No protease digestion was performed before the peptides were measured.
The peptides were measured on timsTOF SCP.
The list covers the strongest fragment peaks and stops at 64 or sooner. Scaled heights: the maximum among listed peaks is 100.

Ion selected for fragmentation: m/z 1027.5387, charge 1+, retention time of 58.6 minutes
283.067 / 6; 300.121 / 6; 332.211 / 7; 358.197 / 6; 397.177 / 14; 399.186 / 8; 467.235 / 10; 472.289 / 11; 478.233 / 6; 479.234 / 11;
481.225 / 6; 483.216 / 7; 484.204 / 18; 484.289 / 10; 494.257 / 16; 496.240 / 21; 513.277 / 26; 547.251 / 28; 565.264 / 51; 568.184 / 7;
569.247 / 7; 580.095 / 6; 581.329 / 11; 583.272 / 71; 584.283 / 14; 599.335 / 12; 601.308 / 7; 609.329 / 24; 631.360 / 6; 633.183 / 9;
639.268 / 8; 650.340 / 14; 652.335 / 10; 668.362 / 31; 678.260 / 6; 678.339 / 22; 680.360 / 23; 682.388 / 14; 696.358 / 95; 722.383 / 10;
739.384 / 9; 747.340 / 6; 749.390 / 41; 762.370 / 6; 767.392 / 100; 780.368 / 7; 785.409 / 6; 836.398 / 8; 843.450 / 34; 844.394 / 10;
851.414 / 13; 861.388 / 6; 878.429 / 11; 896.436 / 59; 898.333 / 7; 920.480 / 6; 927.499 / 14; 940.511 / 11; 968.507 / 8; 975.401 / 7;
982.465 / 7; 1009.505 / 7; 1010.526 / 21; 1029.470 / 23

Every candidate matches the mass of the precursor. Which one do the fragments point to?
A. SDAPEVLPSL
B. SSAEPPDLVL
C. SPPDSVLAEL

SPPDSVLAEL, candidate C. A count of matched b and y ions gives 2 for A, 3 for B and 9 for C.

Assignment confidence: confident
Annotated peaks: y6 at 631.360; y8 at 843.450; y9 at 940.511; b4 at 397.177; b5 at 484.204; b6 at 583.272; b7 at 696.358; b8 at 767.392; b9 at 896.436; b6-H2O at 565.264; b7-H2O at 678.339; b8-H2O at 749.390; b9-H2O at 878.429; a7 at 668.362; PDS internal at 300.121; PDSV internal at 399.186; PPDSV internal at 496.240; PPDSVL internal at 609.329; b6 iso1 at 584.283